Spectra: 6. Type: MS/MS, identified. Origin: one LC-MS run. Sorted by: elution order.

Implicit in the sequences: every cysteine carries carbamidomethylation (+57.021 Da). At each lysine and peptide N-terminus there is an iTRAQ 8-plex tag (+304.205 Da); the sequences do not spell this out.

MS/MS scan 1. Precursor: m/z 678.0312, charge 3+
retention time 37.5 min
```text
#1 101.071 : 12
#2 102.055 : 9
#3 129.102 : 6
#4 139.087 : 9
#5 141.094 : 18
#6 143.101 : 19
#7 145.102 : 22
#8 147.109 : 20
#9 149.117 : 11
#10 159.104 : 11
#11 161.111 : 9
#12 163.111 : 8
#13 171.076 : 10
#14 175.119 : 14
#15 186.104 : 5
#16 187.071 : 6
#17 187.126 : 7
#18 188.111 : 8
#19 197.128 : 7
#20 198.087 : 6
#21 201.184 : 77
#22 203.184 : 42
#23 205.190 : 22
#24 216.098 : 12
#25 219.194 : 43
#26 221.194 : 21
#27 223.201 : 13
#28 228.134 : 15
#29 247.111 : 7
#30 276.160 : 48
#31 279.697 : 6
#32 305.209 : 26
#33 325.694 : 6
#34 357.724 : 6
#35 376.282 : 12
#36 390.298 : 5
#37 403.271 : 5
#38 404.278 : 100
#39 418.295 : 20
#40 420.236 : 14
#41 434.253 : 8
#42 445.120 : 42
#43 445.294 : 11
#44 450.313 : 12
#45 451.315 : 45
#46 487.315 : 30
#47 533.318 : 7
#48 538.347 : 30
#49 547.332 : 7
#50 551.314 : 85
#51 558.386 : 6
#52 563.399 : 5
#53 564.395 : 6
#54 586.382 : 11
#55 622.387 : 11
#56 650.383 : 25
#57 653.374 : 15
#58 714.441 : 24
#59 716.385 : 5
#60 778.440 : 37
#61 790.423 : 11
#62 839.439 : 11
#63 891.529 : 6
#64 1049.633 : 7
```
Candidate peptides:
  VM(ox)VQINTSGEDSK (99%)
Ion assignments: 101.071 = Imm-Q | 102.055 = Imm-E | 305.209 = tag ion | 376.282 = a1 | 404.278 = b1 | 451.315 = y1 | 487.315 = b2-64 | 538.347 = y2 | 551.314 = b2 | 586.382 = b3-64 | 622.387 = a3 | 650.383 = b3 | 653.374 = y3 | 714.441 = b4-64 | 778.440 = b4 | 839.439 = y5 | 891.529 = b5

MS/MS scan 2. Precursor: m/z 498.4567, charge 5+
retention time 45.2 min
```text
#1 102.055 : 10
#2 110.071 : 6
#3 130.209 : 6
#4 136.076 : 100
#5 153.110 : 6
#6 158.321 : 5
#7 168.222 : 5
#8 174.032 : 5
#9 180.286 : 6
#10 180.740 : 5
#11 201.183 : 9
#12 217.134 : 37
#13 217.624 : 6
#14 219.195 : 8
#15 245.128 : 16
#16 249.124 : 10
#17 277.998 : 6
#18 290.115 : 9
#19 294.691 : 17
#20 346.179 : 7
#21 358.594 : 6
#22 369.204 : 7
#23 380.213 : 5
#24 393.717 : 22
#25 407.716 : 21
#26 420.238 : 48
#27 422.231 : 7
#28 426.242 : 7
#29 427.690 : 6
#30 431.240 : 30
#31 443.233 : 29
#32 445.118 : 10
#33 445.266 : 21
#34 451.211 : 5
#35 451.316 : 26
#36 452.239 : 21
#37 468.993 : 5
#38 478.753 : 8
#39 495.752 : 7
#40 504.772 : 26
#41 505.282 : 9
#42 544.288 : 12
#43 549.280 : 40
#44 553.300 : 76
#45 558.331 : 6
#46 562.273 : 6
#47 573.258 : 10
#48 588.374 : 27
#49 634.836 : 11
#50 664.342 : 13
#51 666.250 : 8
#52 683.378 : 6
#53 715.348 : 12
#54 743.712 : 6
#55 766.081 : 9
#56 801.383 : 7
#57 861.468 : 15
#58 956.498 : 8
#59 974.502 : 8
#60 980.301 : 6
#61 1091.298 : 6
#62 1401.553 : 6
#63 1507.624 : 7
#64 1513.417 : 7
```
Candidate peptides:
  DEPSVAAM(ox)VYPFTGDHK (99%)
Ion assignments: 102.055 = Imm-E | 110.071 = Imm-H | 136.076 = Imm-Y | 217.134 = int PF-28 | 245.128 = int PF | 249.124 = int FT | 290.115 = int AAM(ox) | 294.691 = y2(2+) | 346.179 = int PFT | 369.204 = y7(3+) | 420.238 = b1 | 422.231 = y5-18(2+) | 431.240 = y5(2+) | 451.316 = y1 | 504.772 = y6(2+) | 505.282 = y6(2+) isotope | 544.288 = y7-18(2+) | 549.280 = b2 | 553.300 = y7(2+) | 588.374 = y2 | 634.836 = y8(2+) | 715.348 = b4-18 | 861.468 = y5 | 956.498 = b7-18 | 974.502 = b7

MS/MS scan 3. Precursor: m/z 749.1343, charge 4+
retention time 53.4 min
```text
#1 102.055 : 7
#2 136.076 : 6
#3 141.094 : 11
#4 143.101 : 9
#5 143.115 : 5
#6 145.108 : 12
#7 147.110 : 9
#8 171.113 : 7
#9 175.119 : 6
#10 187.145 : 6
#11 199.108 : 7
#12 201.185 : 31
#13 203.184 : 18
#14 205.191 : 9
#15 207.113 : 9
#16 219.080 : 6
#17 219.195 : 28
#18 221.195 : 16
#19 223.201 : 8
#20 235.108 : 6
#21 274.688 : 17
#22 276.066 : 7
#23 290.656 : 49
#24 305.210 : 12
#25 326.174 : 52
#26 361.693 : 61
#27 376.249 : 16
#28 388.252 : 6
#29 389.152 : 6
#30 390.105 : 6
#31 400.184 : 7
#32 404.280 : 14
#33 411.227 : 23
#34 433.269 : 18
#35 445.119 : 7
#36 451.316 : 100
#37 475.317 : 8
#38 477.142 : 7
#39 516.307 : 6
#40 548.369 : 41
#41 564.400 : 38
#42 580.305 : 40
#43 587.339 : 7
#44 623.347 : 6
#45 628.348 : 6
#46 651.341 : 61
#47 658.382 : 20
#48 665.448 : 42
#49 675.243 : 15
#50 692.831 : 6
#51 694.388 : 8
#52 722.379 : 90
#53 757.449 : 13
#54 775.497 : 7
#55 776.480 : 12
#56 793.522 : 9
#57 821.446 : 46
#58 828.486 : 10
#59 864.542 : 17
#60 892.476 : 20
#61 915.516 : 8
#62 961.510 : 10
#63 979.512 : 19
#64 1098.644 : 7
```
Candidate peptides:
  AGM(ox)AAVASPTSNCDLESFAQTLK (99%)
Ion assignments: 102.055 = Imm-E | 143.115 = int AV-28 | 171.113 = int AV | 199.108 = int PT | 207.113 = int SF-28 | 219.080 = int M(ox)A | 235.108 = int SF | 276.066 = int CD | 305.210 = tag ion | 376.249 = b1 | 388.252 = y4-18(2+) | 389.152 = int CDL | 390.105 = int NCD | 400.184 = int PTSN | 433.269 = b2 | 451.316 = y1 | 477.142 = int SNCD | 516.307 = b3-64 | 564.400 = y2 | 580.305 = b3 | 587.339 = b4-64 | 623.347 = a4 | 651.341 = b4 | 658.382 = b5-64 | 665.448 = y3 | 675.243 = int PTSNCD | 694.388 = a5 | 722.379 = b5 | 757.449 = b6-64 | 775.497 = y4-18 | 776.480 = y4-17 | 821.446 = b6 | 828.486 = b7-64 | 864.542 = y5 | 892.476 = b7 | 915.516 = b8-64 | 961.510 = b8-18 | 979.512 = b8 | 1098.644 = y7

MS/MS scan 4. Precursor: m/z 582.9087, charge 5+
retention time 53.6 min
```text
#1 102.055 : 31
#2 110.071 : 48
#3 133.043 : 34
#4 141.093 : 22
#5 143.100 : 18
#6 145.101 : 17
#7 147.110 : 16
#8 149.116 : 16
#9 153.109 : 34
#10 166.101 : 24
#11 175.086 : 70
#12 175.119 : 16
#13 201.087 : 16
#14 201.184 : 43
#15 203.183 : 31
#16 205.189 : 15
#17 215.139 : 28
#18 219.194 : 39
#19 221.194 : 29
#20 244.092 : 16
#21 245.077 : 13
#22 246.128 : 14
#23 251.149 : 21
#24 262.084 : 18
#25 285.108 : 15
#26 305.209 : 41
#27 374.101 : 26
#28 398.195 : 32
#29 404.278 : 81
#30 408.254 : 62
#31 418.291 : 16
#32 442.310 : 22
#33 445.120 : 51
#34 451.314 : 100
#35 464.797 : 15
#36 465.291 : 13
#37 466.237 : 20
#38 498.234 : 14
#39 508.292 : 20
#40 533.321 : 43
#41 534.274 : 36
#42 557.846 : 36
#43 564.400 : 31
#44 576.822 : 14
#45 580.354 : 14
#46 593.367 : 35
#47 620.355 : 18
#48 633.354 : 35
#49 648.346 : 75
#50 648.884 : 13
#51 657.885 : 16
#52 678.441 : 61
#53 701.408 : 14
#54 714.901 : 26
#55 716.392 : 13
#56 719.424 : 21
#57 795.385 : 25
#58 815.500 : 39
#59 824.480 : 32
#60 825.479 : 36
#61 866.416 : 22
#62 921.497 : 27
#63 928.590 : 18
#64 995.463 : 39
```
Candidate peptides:
  VEDM(ox)AELTCLNEASVLHNLK (99%)
Ion assignments: 102.055 = Imm-E | 110.071 = Imm-H | 133.043 = Imm-C(cam) | 201.087 = int AE | 215.139 = int LT | 244.092 = int NE | 245.077 = int ED | 251.149 = int LH | 262.084 = int TC | 305.209 = tag ion | 404.278 = b1 | 408.254 = y4(2+) | 451.314 = y1 | 464.797 = y5(2+) | 465.291 = y5(2+) isotope | 533.321 = b2 | 557.846 = y7(2+) | 564.400 = y2 | 593.367 = y8(2+) | 620.355 = a3 | 648.346 = b3 | 648.884 = y9-18(2+) | 657.885 = y9(2+) | 678.441 = y3 | 714.901 = y10(2+) | 795.385 = b4 | 815.500 = y4 | 866.416 = b5 | 928.590 = y5 | 995.463 = b6

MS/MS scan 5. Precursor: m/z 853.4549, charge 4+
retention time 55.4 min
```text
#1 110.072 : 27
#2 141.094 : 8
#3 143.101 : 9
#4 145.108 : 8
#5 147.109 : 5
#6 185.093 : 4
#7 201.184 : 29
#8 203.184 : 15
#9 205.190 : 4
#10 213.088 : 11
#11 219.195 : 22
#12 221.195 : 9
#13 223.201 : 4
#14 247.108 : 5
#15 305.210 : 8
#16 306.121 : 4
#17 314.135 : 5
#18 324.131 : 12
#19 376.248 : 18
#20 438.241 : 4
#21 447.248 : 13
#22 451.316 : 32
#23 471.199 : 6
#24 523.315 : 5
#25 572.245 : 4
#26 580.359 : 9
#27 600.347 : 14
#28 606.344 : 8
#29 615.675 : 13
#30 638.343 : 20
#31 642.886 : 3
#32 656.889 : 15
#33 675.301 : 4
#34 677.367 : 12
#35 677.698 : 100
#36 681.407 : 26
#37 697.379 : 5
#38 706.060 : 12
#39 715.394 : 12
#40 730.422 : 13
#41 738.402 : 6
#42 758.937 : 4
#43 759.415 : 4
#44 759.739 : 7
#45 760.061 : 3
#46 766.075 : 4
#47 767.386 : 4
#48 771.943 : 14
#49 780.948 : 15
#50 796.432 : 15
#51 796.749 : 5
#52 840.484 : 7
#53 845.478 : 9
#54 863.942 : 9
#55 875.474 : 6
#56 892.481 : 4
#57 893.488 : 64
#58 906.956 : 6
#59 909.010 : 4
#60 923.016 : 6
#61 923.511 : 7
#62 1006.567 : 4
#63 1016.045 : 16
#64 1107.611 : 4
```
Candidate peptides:
  AFDEKLFTFHADICTLPDTEK (99%)
Ion assignments: 110.072 = Imm-H | 185.093 = int PD-28 | 213.088 = int PD | 305.210 = tag ion | 314.135 = int PDT | 324.131 = int HAD | 376.248 = b1 | 438.241 = y5-18(2+) | 447.248 = y5(2+) | 451.316 = y1 | 471.199 = int FHAD | 523.315 = b2 | 580.359 = y2 | 600.347 = b5(2+) | 615.675 = b10(3+) | 638.343 = b3 | 656.889 = b6(2+) | 677.367 = int DEK | 677.698 = b12(3+) | 681.407 = y3 | 715.394 = b13(3+) | 730.422 = b7(2+) | 767.386 = b4 | 771.943 = b8-18(2+) | 780.948 = b8(2+) | 796.432 = y4 | 845.478 = b9-18(2+) | 875.474 = y5-18 | 893.488 = y5 | 923.016 = b10(2+) | 923.511 = b10(2+) isotope | 1006.567 = y6 | 1016.045 = b12(2+) | 1107.611 = y7

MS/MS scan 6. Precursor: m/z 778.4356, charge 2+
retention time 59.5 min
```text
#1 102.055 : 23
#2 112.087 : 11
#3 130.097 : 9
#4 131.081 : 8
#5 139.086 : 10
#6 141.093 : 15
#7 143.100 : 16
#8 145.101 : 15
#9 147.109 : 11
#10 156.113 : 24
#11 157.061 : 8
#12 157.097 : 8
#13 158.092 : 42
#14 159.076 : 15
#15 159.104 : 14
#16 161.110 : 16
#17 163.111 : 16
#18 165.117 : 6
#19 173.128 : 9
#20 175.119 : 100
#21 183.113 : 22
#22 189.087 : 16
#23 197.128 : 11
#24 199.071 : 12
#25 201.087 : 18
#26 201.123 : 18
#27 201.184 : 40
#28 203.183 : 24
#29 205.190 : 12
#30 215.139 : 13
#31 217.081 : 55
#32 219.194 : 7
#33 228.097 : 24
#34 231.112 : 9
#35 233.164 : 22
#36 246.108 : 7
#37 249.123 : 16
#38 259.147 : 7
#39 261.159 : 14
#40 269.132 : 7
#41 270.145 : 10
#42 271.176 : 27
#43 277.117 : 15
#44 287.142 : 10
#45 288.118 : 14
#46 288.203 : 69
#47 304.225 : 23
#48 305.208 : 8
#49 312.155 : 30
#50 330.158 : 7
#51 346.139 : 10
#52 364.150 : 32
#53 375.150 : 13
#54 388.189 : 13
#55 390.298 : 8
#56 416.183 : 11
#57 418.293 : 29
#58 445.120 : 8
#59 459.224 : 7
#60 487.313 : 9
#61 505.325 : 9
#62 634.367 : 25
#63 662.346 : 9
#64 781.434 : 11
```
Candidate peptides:
  LSEFLSSAEIR (99%)
Ion assignments: 102.055 = Imm-E | 112.087 = Imm-R-17 | 158.092 = y1-17 | 175.119 = y1 | 228.097 = int SSA-18 | 246.108 = int SSA | 271.176 = y2-17 | 288.118 = int SAE | 288.203 = y2 | 305.208 = tag ion | 346.139 = int SEF-18 | 364.150 = int SEF | 375.150 = int SSAE | 390.298 = a1 | 418.293 = b1 | 487.313 = b2-18 | 505.325 = b2 | 634.367 = b3 | 662.346 = y6 | 781.434 = b4

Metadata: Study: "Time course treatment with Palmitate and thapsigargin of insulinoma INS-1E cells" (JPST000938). Source organism: Rattus rattus. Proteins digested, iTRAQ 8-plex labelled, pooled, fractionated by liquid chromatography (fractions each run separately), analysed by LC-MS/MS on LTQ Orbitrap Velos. Conditions of this sample: material: INS-1E insulinoma cells; strain: INS-1E. Proteins were proteolysed with trypsin. Mass spectrometer: LTQ Orbitrap Velos. Fragmentation method: HCD.